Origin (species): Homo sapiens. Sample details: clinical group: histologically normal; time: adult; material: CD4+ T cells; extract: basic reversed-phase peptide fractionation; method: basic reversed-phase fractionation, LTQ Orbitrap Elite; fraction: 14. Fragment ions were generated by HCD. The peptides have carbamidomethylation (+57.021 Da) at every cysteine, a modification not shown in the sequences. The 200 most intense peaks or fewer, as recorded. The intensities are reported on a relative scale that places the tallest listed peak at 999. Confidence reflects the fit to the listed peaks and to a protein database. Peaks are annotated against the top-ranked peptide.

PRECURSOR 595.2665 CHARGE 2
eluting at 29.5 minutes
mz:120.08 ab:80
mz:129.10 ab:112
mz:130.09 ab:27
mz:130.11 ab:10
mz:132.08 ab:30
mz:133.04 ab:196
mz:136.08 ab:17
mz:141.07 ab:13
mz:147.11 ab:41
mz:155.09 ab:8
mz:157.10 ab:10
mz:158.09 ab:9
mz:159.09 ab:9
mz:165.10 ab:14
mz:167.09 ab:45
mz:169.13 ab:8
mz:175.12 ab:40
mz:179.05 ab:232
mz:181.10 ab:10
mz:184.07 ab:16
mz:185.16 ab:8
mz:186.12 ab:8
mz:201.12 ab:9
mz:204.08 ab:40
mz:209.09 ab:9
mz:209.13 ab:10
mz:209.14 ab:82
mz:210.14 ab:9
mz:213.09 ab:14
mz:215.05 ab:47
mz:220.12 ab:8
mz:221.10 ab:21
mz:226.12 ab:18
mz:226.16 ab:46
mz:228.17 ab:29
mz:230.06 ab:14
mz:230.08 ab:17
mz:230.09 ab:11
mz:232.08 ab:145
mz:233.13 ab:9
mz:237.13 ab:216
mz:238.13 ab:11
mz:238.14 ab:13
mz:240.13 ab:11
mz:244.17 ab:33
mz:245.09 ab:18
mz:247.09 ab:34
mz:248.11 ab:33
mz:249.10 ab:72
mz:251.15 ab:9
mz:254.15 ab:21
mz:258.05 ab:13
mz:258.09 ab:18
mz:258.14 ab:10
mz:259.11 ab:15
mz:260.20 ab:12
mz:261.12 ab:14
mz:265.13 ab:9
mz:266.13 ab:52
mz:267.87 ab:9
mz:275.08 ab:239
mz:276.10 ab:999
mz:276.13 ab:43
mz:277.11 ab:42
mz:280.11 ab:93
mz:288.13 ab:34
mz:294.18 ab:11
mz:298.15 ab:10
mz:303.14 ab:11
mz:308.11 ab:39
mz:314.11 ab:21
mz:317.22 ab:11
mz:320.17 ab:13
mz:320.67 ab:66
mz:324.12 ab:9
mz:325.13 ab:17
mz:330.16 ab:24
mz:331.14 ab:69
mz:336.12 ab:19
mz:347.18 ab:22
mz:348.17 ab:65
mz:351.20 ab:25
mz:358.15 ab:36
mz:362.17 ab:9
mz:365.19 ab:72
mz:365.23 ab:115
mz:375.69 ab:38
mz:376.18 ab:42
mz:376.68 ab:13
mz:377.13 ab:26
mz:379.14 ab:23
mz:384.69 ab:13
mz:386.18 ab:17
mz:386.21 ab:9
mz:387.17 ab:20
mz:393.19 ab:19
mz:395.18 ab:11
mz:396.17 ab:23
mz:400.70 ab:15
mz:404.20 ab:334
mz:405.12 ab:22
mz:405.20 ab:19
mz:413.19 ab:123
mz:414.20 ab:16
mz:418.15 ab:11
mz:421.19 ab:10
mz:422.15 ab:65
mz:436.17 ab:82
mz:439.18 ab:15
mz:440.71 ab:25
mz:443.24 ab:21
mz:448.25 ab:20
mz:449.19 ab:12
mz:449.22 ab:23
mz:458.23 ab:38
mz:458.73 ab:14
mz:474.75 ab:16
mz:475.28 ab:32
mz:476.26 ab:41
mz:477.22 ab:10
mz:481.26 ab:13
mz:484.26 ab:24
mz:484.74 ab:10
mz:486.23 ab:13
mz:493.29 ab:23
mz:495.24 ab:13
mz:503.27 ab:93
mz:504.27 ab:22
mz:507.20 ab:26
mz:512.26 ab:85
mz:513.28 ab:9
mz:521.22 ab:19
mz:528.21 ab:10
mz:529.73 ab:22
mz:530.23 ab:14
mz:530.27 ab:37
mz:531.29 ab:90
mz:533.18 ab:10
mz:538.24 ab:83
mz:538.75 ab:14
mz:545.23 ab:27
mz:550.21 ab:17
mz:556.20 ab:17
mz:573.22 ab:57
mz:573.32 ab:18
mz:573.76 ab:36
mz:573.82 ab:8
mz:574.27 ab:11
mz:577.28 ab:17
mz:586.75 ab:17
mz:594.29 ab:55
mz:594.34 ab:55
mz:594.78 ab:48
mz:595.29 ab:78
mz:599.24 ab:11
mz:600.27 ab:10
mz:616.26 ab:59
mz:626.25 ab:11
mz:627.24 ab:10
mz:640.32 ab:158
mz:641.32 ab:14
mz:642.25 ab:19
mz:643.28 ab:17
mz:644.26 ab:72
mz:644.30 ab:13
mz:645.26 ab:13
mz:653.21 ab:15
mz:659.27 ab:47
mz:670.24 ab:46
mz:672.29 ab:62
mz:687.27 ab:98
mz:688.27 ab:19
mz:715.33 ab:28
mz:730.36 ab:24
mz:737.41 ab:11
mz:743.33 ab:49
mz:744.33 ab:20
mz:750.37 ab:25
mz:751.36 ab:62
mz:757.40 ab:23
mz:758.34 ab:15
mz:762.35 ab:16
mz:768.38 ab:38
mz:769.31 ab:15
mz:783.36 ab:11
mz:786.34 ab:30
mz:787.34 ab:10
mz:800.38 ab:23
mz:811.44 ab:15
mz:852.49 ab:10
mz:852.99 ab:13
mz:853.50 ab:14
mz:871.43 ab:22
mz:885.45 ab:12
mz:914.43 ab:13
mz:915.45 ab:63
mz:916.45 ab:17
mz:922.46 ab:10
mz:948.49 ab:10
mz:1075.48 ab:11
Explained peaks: 179.05: y1 | 276.10: y2 | 404.20: y3 | 503.27: y4 | 640.32: y5 | 320.67: y5 2+ | 768.38: y6 | 384.69: y6 2+ | 915.45: y7 | 458.23: y7 2+ | 1075.48: y8 | 538.24: y8 2+ | 275.08: b2 | 422.15: b3 | 550.21: b4 | 687.27: b5 | 786.34: b6 | 914.43: b7 | 258.09: y2-H2O | 386.18: y3-H2O | 387.17: y3-NH3 | 486.23: y4-NH3 | 751.36: y6-NH3 | 376.18: y6-NH3 2+ | 529.73: y8-NH3 2+ | 533.18: b4-NH3 | 670.24: b5-NH3 | 769.31: b6-NH3 | 247.09: a2 | 659.27: a5 | 758.34: a6 | 586.75: precursor-NH3 2+ | 209.14: int HV-CO | 226.16: int KP | 228.17: int VK | 237.13: int HV | 238.13: int QH-CO | 266.13: int QH | 276.13: int FQ | 280.11: int CF-CO | 308.11: int CF | 365.19: int QHV | 365.23: int HVK | 413.19: int FQH | 436.17: int CFQ | 493.29: int QHVK | 512.26: int FQHV | 573.22: int CFQH | 120.08: immonium F | 133.04: immonium C(cam) | 210.14: int HV-CO isotope | 238.14: int HV isotope | 277.11: y2 isotope | 376.68: y6-NH3 2+ isotope | 405.20: y3 isotope | 414.20: int FQH isotope | 458.73: y7 2+ isotope | 504.27: y4 isotope | 530.23: y8-NH3 2+ isotope | 538.75: y8 2+ isotope | 641.32: y5 isotope | 688.27: b5 isotope | 787.34: b6 isotope | 916.45: y7 isotope
Best candidate: [Carbamyl]-ACFQHVKPC [very strong, 99%]
Mods: carbamylation on the N-terminus; Monoisotopic mass: 1188.5168 Da; Matched intensity: 59%; Backbone bonds with an ion: 8 of 8; Species: Homo sapiens; Precursor neutral mass: 1188.518 Da